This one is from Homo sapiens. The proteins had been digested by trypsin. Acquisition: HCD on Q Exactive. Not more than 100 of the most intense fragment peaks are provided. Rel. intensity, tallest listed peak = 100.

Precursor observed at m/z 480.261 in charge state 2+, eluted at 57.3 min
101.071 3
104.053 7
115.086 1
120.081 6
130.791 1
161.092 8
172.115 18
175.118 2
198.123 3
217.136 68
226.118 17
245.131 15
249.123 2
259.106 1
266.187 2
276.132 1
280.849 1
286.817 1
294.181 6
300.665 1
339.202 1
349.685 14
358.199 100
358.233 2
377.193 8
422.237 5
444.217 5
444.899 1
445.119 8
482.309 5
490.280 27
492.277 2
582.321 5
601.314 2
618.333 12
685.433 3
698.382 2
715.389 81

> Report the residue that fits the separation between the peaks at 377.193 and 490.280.
The two peaks differ by 113.087; this matches leucine or isoleucine (L/I), residue mass 113.084.

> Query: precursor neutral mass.
958.507 Da, from (m/z − 1.00728) × 2.

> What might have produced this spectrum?
MLPQLVCR - 99%

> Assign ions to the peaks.
101.07 (imm Q), 104.05 (imm M), 175.12 (y1), 198.12 (internal-PQ-28), 217.14 (a2), 226.12 (internal-PQ), 245.13 (b2), 339.20 (internal-LPQ), 349.69 (y6-17^2), 358.20 (y6^2), 377.19 (y3), 490.28 (y4), 601.31 (y5-17), 618.33 (y5), 715.39 (y6)

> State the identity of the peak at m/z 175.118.
For m/z 175.118, the assignment is y1: the last residue (R), charge 1+.